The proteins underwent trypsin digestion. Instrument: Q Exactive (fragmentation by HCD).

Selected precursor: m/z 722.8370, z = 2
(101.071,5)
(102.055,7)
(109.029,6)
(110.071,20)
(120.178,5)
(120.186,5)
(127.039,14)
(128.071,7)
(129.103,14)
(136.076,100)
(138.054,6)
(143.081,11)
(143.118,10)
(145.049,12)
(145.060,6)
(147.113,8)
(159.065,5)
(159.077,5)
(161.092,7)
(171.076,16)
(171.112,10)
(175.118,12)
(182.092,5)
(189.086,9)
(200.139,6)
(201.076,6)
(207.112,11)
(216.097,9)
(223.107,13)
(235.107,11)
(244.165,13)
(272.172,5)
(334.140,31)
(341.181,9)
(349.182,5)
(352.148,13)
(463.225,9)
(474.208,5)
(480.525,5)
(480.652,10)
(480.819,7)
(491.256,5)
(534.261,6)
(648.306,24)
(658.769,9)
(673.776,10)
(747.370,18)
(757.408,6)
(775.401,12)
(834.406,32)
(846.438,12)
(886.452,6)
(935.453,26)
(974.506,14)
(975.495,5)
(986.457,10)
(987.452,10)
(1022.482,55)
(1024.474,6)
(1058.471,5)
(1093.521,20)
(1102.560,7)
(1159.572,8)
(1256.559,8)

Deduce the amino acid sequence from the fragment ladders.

The precursor, m/z 722.8370 with charge state 2+, has neutral mass 1443.659 Da.

From a start of water plus a proton (19.018), the y ions read from the C-terminal end:
y1 175.118: +156.100 = R
y3 349.182: +174.064 = a gap that fits A + C, or S + S (order open)
y4 463.225: +114.043 = N
y5 534.261: +71.036 = A
y6 648.306: +114.045 = N
y7 747.370: +99.064 = V
y8 834.406: +87.036 = S
y9 935.453: +101.047 = T
y10 1022.482: +87.029 = S
y11 1093.521: +71.039 = A
Delta (MH+ - last y): 351.15 = residues left unassigned

b-ion ladder, read starting at the N-terminus, from a single proton (1.007):
b2 189.086: +188.079 = a gap that fits G + M, or S + T (order open)
b3 352.148: +163.062 = Y

From these steps alone: [188.079 Da]YASTSVNAN[174.064 Da]R.

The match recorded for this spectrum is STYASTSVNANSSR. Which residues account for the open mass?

188.079 = ST (calculated 188.080)
174.064 = SS (calculated 174.064)
Total: 1443.659 Da calculated, 1443.659 Da from the precursor.

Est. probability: 99%
Interpreted peaks:
immonium Y	136.076
AS internal	159.077
a2	161.092
b2-H2O	171.076
y1	175.118
b2	189.086
YA-CO internal	207.112
YA internal	235.107
b3-H2O	334.140
y3	349.182
b3	352.148
y4	463.225
y5	534.261
y6	648.306
y7	747.370
y8	834.406
y9	935.453
y10	1022.482
y11	1093.521